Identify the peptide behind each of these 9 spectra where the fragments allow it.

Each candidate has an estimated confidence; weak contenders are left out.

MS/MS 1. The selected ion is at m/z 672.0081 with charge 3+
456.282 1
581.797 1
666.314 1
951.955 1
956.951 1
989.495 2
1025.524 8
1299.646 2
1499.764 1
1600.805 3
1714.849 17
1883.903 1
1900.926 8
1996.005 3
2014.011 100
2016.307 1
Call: LWNTK[Lactyl]HHPEDVEPALR - about even, 40%; another sequence or form - about even, 60%
Peak annotations: 581.797 y_10(2+), 989.495 b_7, 1025.524 y_9, 1299.646 y_11, 1499.764 y_12, 1600.805 y_13, 1714.849 y_14, 1883.903 y_15-NH3, 1900.926 y_15, 2014.011 parent

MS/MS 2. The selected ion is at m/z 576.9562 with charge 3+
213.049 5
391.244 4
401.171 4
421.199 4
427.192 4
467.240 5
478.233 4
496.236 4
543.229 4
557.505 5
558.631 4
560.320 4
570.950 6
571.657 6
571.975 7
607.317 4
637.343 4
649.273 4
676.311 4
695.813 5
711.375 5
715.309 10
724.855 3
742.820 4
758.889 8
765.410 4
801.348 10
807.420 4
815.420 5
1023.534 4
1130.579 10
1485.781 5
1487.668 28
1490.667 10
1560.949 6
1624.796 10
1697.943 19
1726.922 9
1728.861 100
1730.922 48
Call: KIPK[hydroxyisobutyryl]VEM[Oxidation]SDMSFSK - less likely, 30%; K[hydroxyisobutyryl]IPKVEM[Oxidation]SDMSFSK - less likely, 5%; another sequence or form - more likely than not, 65%
Peak annotations (top candidate): 391.244 b_6(2+), 401.171 y_7(2+), 570.950 parent-H2O(3+), 695.813 y_11(2+), 801.348 y_7, 1130.579 b_9, 1487.668 y_12, 1728.861 parent

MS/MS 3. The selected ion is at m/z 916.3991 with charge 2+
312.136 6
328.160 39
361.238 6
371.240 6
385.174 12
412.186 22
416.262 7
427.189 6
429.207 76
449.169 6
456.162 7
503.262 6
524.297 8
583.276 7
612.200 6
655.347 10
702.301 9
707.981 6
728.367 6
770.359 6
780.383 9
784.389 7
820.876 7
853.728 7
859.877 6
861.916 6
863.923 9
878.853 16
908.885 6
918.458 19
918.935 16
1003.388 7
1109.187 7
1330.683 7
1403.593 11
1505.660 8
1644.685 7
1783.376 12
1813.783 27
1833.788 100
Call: NNVTPDM[Oxidation]MEEMYK[hydroxyisobutyryl]K - less likely, 20%; NNVTPDMM[Oxidation]EEMYK[hydroxyisobutyryl]K - less likely, 15%; another sequence or form - more likely than not, 65%
Peak annotations (top candidate): 328.160 b_3, 361.238 y_2, 412.186 b_4-NH3, 429.207 b_4, 655.347 y_4, 702.301 y_10(2+), 784.389 y_5, 1403.593 y_10

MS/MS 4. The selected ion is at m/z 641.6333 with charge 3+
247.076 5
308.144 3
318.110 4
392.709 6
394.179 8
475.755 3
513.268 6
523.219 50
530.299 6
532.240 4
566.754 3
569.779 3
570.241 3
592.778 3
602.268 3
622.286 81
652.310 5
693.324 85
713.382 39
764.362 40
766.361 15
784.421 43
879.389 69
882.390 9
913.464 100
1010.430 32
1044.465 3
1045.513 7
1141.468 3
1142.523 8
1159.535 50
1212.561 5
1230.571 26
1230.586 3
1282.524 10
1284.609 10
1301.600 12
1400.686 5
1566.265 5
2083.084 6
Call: VPQSTK[Lactyl]AEMDAAVESC[Carbamidomethyl]K - about even, 50%; another sequence or form - about even, 50%
Peak annotations: 247.076 int(MD), 318.110 int(MDA), 392.709 b_7(2+), 394.179 y_3, 513.268 b_5, 523.219 y_4, 570.241 y_10(2+), 622.286 y_5, 693.324 y_6, 713.382 b_6, 764.362 y_7, 784.421 b_7, 879.389 y_8, 913.464 b_8, 1010.430 y_9, 1159.535 b_10, 1212.561 b_11-H2O, 1230.571 b_11, 1301.600 b_12, 1400.686 b_13

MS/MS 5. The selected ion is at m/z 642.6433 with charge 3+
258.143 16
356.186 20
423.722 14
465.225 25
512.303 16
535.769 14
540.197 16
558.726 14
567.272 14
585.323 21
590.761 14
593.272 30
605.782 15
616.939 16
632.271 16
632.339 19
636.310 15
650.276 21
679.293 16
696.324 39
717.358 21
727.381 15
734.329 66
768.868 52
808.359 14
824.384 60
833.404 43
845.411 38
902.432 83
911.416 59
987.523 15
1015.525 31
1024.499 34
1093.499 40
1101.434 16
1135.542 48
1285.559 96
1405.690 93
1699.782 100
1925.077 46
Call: LQK[hydroxyisobutyryl]EMEGLSQQYEEK - more likely than not, 70%; another sequence or form - less likely, 30%
Peak annotations: 258.143 y_2-H2O, 585.323 b_4, 605.782 y_10(2+), 679.293 y_5-NH3, 696.324 y_5, 824.384 y_6, 845.411 b_6, 902.432 b_7, 911.416 y_7, 987.523 a_8, 1015.525 b_8, 1024.499 y_8

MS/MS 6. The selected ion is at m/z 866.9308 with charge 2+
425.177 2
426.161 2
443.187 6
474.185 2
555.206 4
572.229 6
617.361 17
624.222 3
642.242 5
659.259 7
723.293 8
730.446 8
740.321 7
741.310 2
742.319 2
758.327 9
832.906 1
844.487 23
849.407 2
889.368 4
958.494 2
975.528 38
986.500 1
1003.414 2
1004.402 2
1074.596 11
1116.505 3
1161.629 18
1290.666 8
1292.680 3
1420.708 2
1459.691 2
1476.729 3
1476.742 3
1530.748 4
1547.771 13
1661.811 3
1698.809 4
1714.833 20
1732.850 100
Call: ANAGEESVMNLDK[hydroxyisobutyryl]LR - highly likely, 90%
Peak annotations: 425.177 b_5-H2O, 426.161 b_5-NH3, 443.187 b_5, 555.206 b_6-NH3, 572.229 b_6, 617.361 y_4, 642.242 b_7-NH3, 659.259 b_7, 730.446 y_5, 740.321 b_8-H2O, 741.310 b_8-NH3, 758.327 b_8, 844.487 y_6, 889.368 b_9, 958.494 y_7-NH3, 975.528 y_7, 1003.414 b_10, 1074.596 y_8, 1116.505 b_11, 1161.629 y_9, 1290.666 y_10, 1476.742 y_12, 1530.748 y_13-NH3, 1547.771 y_13, 1661.811 y_14, 1732.850 parent

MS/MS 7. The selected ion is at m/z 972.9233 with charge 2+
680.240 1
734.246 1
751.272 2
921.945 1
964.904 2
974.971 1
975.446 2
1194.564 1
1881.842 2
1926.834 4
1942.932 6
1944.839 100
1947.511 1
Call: MTAM[Oxidation]DNASK[hydroxyisobutyryl]NASDMIDK - less likely, 20%; M[Oxidation]TAMDNASK[hydroxyisobutyryl]NASDMIDK - less likely, 15%; another sequence or form - more likely than not, 65%
Peak annotations (top candidate): 680.240 b_6, 734.246 b_7-NH3, 751.272 b_7, 1194.564 y_10, 1944.839 parent

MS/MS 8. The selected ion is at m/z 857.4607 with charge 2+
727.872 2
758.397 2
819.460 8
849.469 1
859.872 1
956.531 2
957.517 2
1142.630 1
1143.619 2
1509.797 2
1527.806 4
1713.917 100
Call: SVQASVK[Carboxymethyl]HPYEVAIK - about even, 40%; another sequence or form - about even, 60%
Peak annotations: 727.872 b_13(2+), 758.397 b_7, 819.460 y_7, 956.531 y_8, 1142.630 y_9, 1509.797 y_13-H2O, 1527.806 y_13, 1713.917 parent

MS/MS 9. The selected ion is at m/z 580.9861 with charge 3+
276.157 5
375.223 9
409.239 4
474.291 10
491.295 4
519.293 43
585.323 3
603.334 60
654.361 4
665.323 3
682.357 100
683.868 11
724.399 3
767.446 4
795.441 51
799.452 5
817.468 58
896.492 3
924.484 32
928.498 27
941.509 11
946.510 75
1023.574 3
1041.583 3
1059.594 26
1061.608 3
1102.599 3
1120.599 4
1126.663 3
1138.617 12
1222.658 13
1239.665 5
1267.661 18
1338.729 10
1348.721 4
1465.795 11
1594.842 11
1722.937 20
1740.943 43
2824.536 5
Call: KFSGVYLEK[hydroxyisobutyryl]EVVEK - highly likely, 90%
Peak annotations: 276.157 y_2, 375.223 y_3, 409.239 y_6(2+), 474.291 y_4, 491.295 a_5, 519.293 b_5, 585.323 y_5-H2O, 603.334 y_5, 654.361 a_6, 682.357 b_6, 683.868 b_11(2+), 724.399 b_12-H2O(2+), 767.446 a_7, 795.441 b_7, 799.452 y_6-H2O, 817.468 y_6, 896.492 a_8, 924.484 b_8, 928.498 y_7-H2O, 946.510 y_7, 1041.583 y_8-H2O, 1059.594 y_8, 1120.599 b_9-H2O, 1138.617 b_9, 1222.658 y_9, 1239.665 a_10, 1267.661 b_10, 1348.721 b_11-H2O, 1465.795 b_12, 1594.842 b_13, 1740.943 parent

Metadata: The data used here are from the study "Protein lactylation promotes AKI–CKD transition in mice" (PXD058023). Origin (species): Mus musculus. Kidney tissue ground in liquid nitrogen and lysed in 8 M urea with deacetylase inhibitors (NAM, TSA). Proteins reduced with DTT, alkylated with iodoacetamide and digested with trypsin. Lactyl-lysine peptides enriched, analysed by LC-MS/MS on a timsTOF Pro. The peptides come from proteins digested with trypsin. Mass spectrometer used: timsTOF Pro. Processing: isotope clusters collapsed and converted to charge 1; other peaks left as measured.